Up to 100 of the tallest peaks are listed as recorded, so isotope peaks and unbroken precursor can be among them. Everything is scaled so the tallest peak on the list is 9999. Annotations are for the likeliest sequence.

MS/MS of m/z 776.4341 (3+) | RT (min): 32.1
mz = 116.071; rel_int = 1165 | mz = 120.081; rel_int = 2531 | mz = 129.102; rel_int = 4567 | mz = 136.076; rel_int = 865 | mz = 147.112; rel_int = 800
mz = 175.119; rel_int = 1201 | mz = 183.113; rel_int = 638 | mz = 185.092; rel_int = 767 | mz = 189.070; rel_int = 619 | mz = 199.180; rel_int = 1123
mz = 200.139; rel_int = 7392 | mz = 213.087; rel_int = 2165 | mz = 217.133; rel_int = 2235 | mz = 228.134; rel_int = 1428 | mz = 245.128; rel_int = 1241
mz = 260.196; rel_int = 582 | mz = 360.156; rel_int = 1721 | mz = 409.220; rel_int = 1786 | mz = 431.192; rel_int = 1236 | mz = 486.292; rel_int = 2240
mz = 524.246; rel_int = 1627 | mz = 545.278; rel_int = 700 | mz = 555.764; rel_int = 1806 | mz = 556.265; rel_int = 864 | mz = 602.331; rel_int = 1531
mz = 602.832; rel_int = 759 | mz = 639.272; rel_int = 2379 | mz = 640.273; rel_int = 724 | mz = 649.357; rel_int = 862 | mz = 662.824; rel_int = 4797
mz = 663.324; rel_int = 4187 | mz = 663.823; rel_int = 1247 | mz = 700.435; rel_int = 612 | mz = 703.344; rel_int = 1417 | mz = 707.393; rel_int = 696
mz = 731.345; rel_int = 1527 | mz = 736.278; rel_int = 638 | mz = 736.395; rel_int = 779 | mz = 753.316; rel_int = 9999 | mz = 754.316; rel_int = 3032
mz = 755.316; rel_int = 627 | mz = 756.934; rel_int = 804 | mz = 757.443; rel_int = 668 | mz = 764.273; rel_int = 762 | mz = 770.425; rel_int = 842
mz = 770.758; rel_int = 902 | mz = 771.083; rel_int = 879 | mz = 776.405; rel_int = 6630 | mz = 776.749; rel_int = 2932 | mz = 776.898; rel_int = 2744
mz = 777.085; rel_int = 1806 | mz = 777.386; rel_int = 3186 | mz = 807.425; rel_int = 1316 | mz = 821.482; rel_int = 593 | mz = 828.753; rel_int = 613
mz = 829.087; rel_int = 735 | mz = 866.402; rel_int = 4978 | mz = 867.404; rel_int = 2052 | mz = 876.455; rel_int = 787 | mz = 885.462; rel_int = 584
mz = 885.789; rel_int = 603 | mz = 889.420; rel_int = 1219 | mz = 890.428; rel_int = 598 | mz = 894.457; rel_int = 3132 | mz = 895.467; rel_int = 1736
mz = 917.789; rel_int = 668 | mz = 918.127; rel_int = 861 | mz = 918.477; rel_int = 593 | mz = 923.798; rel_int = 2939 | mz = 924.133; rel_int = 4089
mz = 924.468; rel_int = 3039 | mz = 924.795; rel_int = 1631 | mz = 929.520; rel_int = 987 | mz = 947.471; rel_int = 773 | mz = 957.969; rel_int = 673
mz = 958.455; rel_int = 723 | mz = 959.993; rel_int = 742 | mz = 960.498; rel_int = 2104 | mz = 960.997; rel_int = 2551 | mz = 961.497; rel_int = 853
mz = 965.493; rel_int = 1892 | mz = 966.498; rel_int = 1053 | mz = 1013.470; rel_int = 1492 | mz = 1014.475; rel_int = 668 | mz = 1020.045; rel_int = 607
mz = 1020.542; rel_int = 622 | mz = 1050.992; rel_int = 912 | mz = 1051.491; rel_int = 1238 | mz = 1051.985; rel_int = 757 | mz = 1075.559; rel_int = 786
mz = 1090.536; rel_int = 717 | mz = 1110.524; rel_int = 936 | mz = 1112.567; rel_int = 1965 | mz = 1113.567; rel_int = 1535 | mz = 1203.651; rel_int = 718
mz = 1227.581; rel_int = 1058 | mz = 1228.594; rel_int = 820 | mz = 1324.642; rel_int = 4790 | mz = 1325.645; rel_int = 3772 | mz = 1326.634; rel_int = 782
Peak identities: 129.102: y_1-H2O | 147.112: y_1 | 200.139: y_2-H2O | 700.435: y_7 | 770.425: p-H2O+++ | 770.758: p-H2O+++ 13C
Sequences that fit:
1) EDLLHTGAHKINNALGQALLAK (prob. 90%)
Calculated mass: 2326.2757 Da; Precursor error: +2.0 ppm; Cleavages seen: 2 of 21; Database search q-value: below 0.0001; Taxon: Akkermansia muciniphila; Measured neutral mass: 2326.280 Da
Probably co-isolated: MGVKEGTPFKKPIVEFSYKDDSLGDPFINDDYAR, 5+, precursor 776.59. Ions: 175.119: y_1 | 189.070: b_2 | 409.220: y_3 | 524.246: y_4 | 545.278: b_5 | 639.272: y_5 | 703.344: b_7 | 753.316: y_6 | 866.402: y_7 | 947.471: b_9 | 1013.470: y_8 | 1075.559: b_10 | 1110.524: y_9 | 1203.651: b_11

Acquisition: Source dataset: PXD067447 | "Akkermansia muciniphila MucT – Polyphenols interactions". Sampled organism(s): Akkermansia muciniphila ATCC BAA-835. Experimental condition: strain: MucT (ATCC BAA-835); material: cells; medium: basal medium; treatment: vehicle control; time: 21 h. Peptides were produced with trypsin as the protease. Measured on Orbitrap Exploris 480 (HCD).